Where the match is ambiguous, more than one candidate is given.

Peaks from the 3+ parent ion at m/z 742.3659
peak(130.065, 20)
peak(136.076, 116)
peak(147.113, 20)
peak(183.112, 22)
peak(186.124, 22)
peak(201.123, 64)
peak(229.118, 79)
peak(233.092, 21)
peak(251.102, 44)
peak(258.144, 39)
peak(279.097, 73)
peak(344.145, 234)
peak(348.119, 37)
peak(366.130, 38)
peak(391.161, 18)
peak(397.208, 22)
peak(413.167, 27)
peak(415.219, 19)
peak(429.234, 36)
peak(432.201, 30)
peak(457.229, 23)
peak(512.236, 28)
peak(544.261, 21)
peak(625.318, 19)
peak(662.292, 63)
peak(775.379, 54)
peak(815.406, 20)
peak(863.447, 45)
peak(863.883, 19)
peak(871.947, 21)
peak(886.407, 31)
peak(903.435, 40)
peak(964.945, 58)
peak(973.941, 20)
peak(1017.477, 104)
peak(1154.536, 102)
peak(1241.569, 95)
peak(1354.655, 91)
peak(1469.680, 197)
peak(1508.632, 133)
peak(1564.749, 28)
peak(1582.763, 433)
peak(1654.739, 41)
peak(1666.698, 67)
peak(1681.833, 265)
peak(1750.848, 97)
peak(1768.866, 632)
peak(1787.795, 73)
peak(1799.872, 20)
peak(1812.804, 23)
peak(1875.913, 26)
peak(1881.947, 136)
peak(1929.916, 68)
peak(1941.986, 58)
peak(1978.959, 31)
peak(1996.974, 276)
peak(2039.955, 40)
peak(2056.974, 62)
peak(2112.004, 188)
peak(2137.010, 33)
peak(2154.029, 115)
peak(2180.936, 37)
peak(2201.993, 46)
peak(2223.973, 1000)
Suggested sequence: LDDLSVLDLSHNQLTEC[Carbamidomethyl]PR 0.99
Modifications: carbamidomethylation on C17
Elemental formula: C93H153N27O34S
Mass error: -1.6 ppm
Intensity explained: 57%
Cleavages seen: 15 of 18
Protein match: Protein flightless-1 homolog (FLII, Q13045)
Taxon: Homo sapiens
Order taken from the database: T15-E16, C17-R19
Fragment annotation: 1768.866 y15, 1582.763 y13, 1996.974 y17, 1681.833 y14, 344.145 b3, 1469.680 y12, 2112.004 y18, 1881.947 y16, 1017.477 y8, 1154.536 y9, 1750.848 y15-H2O, 1241.569 y10, 1354.655 y11, 229.118 b2, 201.123 a2, 662.292 y5, 775.379 y6, 903.435 y7, 429.234 a4, 886.407 y7-NH3, 1978.959 y17-H2O, 432.201 y3, 1564.749 y13-H2O, 457.229 b4, 544.261 b5, 415.219 DLSV internal, 625.318 b6-H2O

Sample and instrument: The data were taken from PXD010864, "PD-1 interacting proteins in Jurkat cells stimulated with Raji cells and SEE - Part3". Sample organism: Homo sapiens. The sample: strain: Jurkat T cells with Raji B cells; material: cell lysate; extract: Strep-Tactin affinity purification of PD-1 complexes. Proteolytic enzyme: trypsin. The mass spectrometer used for acquisition was Orbitrap Fusion Lumos. These are deconvoluted peaks, so an ion of higher charge, the precursor included, can appear at its 1+ m/z.